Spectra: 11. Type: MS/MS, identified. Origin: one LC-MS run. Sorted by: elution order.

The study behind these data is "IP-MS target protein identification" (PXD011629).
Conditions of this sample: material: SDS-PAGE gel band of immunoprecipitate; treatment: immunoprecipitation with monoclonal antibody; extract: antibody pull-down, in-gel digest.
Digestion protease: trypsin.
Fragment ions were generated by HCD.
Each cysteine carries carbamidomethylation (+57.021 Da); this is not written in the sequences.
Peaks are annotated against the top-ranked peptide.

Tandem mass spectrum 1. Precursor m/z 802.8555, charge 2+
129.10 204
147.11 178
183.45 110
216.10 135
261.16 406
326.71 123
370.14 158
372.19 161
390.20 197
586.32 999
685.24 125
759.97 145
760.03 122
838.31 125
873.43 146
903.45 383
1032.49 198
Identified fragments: 147.11: y(1) +K, 261.16: y(2) +N, 390.20: y(3) +E, 586.32: y(5) +PV, 903.45: y(8) +STE, 1032.49: y(9) +E, 216.10: b(2) +QS, 129.10: y(1)-H2O, 372.19: y(3)-H2O, 370.14: b(4)-H2O, 685.24: b(7)-NH3
Peptide matches:
1. QSGDGQESTEPVENK: very high, 99%
Precursor mass error: +0.2 ppm; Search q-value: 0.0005

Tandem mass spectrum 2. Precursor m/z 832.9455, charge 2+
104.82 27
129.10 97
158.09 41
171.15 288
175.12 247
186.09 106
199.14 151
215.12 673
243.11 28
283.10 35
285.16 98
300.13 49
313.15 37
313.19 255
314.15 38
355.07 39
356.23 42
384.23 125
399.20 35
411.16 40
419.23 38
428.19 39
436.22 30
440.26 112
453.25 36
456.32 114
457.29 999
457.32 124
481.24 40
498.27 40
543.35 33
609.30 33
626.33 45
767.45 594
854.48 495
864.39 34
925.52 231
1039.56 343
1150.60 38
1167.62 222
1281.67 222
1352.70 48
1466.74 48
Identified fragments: 175.12: y(1) +R, 457.29: y(4) +PGK, 767.45: y(7) +PNV, 854.48: y(8) +S, 925.52: y(9) +A, 1039.56: y(10) +N, 1167.62: y(11) +Q, 1281.67: y(12) +N, 1352.70: y(13) +A, 1466.74: y(14) +N, 199.14: b(2) +VV, 313.19: b(3) +N, 384.23: b(4) +A, 498.27: b(5) +N, 626.33: b(6) +Q, 158.09: y(1)-NH3, 440.26: y(4)-NH3, 419.23: y(8)-NH3++, 1150.60: y(11)-NH3, 481.24: b(5)-NH3, 609.30: b(6)-NH3, 171.15: a(2), 356.23: a(4), 186.09: NA internal, 243.11: NQ internal, 285.16: VNA internal, 300.13: NAN internal, 314.15: ANQ internal, 399.20: VNAN internal, 428.19: NANQ internal
Peptide matches:
1. VVNANQNASPNVPGKR: very high, 99%
Precursor mass error: +0.6 ppm; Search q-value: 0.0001

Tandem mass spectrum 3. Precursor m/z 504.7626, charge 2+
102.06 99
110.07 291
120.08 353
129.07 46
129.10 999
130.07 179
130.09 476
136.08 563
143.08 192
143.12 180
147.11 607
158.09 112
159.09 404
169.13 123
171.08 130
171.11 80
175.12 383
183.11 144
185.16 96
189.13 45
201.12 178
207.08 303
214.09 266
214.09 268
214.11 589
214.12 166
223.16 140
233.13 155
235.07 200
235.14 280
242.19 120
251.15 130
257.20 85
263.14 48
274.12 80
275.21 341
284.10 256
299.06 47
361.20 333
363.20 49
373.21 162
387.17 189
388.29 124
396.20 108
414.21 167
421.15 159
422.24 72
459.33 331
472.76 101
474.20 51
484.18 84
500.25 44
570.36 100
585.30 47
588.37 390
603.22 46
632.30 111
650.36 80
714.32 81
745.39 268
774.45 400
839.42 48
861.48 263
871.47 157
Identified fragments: 147.11: y(1) +K, 275.21: y(2) +K, 388.29: y(3) +L, 459.33: y(4) +A, 588.37: y(5) +E, 774.45: y(6) +W, 861.48: y(7) +S, 235.07: b(2) +M[+15.9949]S, 421.15: b(3) +W, 129.10: y(1)-H2O, 130.09: y(1)-NH3, 257.20: y(2)-H2O, 570.36: y(5)-H2O, 422.24: y(7)-H2O++, 171.08: b(2)-CH4SO, 603.22: b(5)-H2O, 207.08: a(2), 472.76: p-CH4SO++, 387.17: WEA internal, 474.20: SWEA internal, 500.25: WEAL internal, 102.06: imm(E), 159.09: imm(W)
Peptide matches:
1. M[+15.9949]SWEALKK: very high, 99%
Precursor mass error: -0.4 ppm; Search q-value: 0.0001

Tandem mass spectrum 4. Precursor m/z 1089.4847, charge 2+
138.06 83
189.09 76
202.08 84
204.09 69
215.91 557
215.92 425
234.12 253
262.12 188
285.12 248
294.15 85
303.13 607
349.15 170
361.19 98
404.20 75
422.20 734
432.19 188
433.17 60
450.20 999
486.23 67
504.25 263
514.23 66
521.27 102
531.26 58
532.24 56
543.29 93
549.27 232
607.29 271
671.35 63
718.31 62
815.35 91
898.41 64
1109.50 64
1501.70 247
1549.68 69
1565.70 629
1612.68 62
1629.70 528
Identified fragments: 294.15: y(2) +M[+15.9949]K, 422.20: y(3) +Q, 607.29: y(5) +GQ, 898.41: y(7) +YQ, 1629.70: y(14), 815.35: y(14)++, 189.09: b(2) +TS, 303.13: b(3) +N, 450.20: b(4) +F, 549.27: b(5) +V, 404.20: y(3)-H2O, 543.29: y(5)-CH4SO, 671.35: y(6)-CH4SO, 718.31: y(6)-NH3, 1109.50: y(9)-CH4SO, 1565.70: y(14)-CH4SO, 1612.68: y(14)-NH3, 285.12: b(3)-H2O, 432.19: b(4)-H2O, 433.17: b(4)-NH3, 531.26: b(5)-H2O, 532.24: b(5)-NH3, 521.27: a(5), 202.08: SN internal, 234.12: NF-CO internal, 262.12: NF internal, 349.15: SNF internal, 361.19: NFV internal
Peptide matches:
1. TSNFVPSSANM[+15.9949]QYQGQQM[+15.9949]K: high, 90%
Precursor mass error: +1.4 ppm; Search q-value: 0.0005

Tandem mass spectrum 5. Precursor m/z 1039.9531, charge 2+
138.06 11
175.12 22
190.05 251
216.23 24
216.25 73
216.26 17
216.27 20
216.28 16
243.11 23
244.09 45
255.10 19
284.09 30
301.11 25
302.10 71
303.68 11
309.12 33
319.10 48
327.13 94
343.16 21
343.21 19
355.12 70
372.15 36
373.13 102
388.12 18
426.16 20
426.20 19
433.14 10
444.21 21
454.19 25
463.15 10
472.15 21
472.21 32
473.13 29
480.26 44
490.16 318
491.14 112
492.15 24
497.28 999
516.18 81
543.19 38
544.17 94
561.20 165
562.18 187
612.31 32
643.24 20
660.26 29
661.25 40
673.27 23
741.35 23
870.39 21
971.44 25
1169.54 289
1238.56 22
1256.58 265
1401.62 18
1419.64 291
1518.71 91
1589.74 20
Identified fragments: 175.12: y(1) +R, 343.21: y(3) +PA, 497.28: y(5) +PG, 612.31: y(6) +D, 741.35: y(7) +E, 870.39: y(8) +E, 971.44: y(9) +T, 1169.54: y(11) +PT, 1256.58: y(12) +S, 1419.64: y(13) +Y, 1518.71: y(14) +V, 1589.74: y(15) +A, 190.05: b(1) +[+42.0106]-M[+15.9949], 319.10: b(2) +E, 433.14: b(3) +N, 490.16: b(4) +G, 561.20: b(5) +A, 660.26: b(6) +V, 480.26: y(5)-NH3, 1238.56: y(12)-H2O, 1401.62: y(13)-H2O, 255.10: b(2)-CH4SO, 426.16: b(4)-CH4SO, 472.15: b(4)-H2O, 473.13: b(4)-NH3, 543.19: b(5)-H2O, 544.17: b(5)-NH3, 643.24: b(6)-NH3, 243.11: NGA internal, 244.09: EN internal, 301.11: ENG internal, 372.15: ENGA internal, 673.27: PTTEED internal
Peptide matches:
1. [+42.0106]-M[+15.9949]ENGAVYSPTTEEDPGPAR: very high, 99%
Precursor mass error: +0.9 ppm; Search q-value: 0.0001

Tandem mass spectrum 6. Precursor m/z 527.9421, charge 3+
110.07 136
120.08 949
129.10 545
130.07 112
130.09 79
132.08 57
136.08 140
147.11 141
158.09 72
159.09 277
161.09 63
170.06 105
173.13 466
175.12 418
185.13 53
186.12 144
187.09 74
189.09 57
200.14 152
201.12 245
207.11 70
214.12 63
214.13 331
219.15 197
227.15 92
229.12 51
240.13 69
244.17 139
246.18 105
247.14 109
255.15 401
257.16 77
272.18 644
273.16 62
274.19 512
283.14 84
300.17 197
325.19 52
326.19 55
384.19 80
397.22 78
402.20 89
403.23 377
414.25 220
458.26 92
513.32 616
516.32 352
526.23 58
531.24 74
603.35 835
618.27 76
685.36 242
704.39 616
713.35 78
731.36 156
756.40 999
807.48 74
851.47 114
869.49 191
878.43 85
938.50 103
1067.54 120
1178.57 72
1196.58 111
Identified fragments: 175.12: y(1) +R, 274.19: y(2) +V, 403.23: y(3) +E, 516.32: y(4) +L, 603.35: y(5) +S, 704.39: y(6) +T, 851.47: y(7) +F, 938.50: y(8) +S, 1067.54: y(9) +E, 1196.58: y(10) +E, 201.12: b(2) +LS, 731.36: b(7), 878.43: b(8) +F, 158.09: y(1)-NH3, 257.16: y(2)-NH3, 1178.57: y(10)-H2O, 240.13: b(3)-H2O, 713.35: b(7)-H2O, 173.13: a(2), 161.09: TS-CO internal, 186.12: GK internal, 189.09: TS internal, 229.12: EV internal, 273.16: SGK internal, 402.20: SGKE internal, 120.08: imm(F)
Peptide matches:
1. LSGKEESFTSLEVR: very high, 99%
Precursor mass error: -0.1 ppm; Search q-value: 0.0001

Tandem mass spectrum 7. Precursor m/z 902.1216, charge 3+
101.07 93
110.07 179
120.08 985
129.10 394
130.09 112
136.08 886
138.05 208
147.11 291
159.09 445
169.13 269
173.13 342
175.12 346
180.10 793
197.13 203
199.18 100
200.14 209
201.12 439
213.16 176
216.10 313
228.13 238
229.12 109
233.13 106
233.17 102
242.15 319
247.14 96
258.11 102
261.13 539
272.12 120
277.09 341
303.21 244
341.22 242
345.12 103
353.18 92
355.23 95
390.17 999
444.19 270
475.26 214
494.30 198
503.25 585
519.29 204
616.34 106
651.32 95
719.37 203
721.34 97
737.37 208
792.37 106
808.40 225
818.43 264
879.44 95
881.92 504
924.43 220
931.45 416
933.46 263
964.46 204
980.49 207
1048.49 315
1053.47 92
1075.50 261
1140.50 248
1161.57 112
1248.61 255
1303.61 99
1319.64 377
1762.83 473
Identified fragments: 147.11: y(1) +K, 303.21: y(2) +R, 519.29: y(4) +TD, 719.37: y(6) +AE, 818.43: y(7) +V, 933.46: y(8) +D, 1048.49: y(9) +D, 1161.57: y(10) +L, 1248.61: y(11) +S, 1319.64: y(12) +A, 1762.83: y(16), 881.92: y(16)++, 931.45: y(17)++ +V, 261.13: b(2) +IM[+15.9949], 390.17: b(3) +E, 503.25: b(4) +L, 616.34: b(5) +L, 129.10: y(1)-H2O, 130.09: y(1)-NH3, 651.32: y(12)-H2O++, 197.13: b(2)-CH4SO, 233.13: a(2), 475.26: a(4), 341.22: LQV internal, 345.12: PSC internal, 355.23: LLQ internal, 444.19: VPSC internal, 101.07: imm(Q)
Peptide matches:
1. IM[+15.9949]ELLQVVPSCVASLDDVAETDRK: very high, 99%
Precursor mass error: -1.1 ppm; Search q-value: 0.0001

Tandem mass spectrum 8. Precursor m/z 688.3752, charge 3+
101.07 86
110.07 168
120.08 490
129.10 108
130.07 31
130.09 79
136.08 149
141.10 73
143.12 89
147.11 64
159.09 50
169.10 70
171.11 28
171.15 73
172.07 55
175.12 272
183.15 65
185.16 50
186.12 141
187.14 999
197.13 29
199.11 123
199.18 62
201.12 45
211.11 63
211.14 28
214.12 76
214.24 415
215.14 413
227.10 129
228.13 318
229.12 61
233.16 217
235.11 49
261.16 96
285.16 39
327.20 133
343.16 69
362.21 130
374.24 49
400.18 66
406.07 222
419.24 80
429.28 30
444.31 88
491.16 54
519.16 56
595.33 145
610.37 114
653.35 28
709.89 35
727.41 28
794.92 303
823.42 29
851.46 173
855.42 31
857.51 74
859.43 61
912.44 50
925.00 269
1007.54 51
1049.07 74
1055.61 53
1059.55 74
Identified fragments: 175.12: y(1) +R, 444.31: y(3) +LR, 595.33: y(10)++, 794.92: y(14)++, 851.46: y(15)++ +L, 925.00: y(16)++ +F, 215.14: b(2) +TL, 362.21: b(3) +F, 859.43: y(7)-NH3, 1059.55: y(9)-NH3, 197.13: b(2)-H2O, 187.14: a(2), 143.12: LG-CO internal, 171.11: LG internal, 172.07: GN internal, 201.12: TV internal, 228.13: NL internal, 229.12: LD internal, 233.16: LF-CO internal, 261.16: LF internal, 285.16: LGN internal, 343.16: NLD internal, 374.24: LFL internal, 400.18: GNLD internal, 120.08: imm(F)
Peptide matches:
1. TLFLGNLDITVTESDLRR: high, 90%
Precursor mass error: -1.0 ppm; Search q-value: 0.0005

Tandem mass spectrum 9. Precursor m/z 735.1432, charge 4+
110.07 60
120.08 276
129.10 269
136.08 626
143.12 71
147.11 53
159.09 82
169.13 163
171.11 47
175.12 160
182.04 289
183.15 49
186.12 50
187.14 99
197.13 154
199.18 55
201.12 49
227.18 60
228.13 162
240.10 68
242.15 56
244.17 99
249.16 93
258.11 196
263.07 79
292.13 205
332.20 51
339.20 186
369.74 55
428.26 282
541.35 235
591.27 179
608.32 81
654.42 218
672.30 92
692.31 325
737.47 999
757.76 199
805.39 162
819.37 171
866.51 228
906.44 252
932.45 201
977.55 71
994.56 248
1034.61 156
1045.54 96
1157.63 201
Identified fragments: 175.12: y(1) +R, 591.27: y(5), 692.31: y(6) +T, 805.39: y(7) +L, 906.44: y(8) +T, 171.11: b(2) +AV, 654.42: b(6), 1034.61: b(9) +PPW, 143.12: a(2), 608.32: PPWIN internal, 159.09: imm(W)
Peptide matches:
1. AVLKLEPPWINVLQEDSVTLTCQGAR: high, 90%
Precursor mass error: +0.2 ppm; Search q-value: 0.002

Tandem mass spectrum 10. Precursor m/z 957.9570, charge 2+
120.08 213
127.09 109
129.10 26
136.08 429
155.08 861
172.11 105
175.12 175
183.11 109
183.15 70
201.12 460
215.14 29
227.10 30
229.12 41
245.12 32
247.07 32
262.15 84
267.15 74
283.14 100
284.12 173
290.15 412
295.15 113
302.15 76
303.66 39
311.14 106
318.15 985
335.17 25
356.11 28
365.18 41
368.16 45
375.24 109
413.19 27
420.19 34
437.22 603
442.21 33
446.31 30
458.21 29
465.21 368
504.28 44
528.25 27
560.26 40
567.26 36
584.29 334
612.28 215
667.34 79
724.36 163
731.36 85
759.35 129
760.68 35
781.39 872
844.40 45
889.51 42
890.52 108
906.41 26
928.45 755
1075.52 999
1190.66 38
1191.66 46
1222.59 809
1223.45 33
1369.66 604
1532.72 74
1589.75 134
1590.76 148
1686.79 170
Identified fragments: 175.12: y(1) +R, 262.15: y(2) +S, 375.24: y(3) +L, 504.28: y(4) +E, 667.34: y(5) +Y, 724.36: y(6) +G, 781.39: y(7) +G, 928.45: y(8) +F, 1075.52: y(9) +F, 1222.59: y(10) +F, 1369.66: y(11) +F, 1532.72: y(12) +Y, 1589.75: y(13) +G, 1686.79: y(14) +P, 229.12: b(2) +EV, 245.12: y(2)-NH3, 365.18: b(4)-H2O, 528.25: b(5)-H2O, 201.12: a(2), 127.09: PG-CO internal, 155.08: PG internal, 267.15: FF-CO internal, 283.14: YF-CO internal, 295.15: FF internal, 311.14: YF internal, 318.15: PGY internal, 368.16: GYF internal, 442.21: FFF internal, 458.21: YFF internal, 465.21: PGYF internal, 612.28: PGYFF internal, 759.35: PGYFFF internal, 120.08: imm(F), 136.08: imm(Y), 1590.76: y(13) 13C
Peptide matches:
1. EVPGYFFFFGGYELSR: very high, 99%
Precursor mass error: +0.3 ppm; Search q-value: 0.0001

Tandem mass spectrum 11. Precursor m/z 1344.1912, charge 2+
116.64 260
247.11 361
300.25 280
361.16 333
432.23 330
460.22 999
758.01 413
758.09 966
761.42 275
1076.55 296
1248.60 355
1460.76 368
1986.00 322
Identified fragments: 761.42: y(7), 1076.55: y(10) +LSD, 1248.60: y(12) +GD, 1460.76: y(14) +IV, 1986.00: y(19), 247.11: b(2) +M[+15.9949]V, 361.16: b(3) +N, 460.22: b(4) +V, 432.23: a(4)
Peptide matches:
1. M[+15.9949]VNVLEPDITVIVGDLSDSEASVLR: high, 90%
Precursor mass error: -2.1 ppm; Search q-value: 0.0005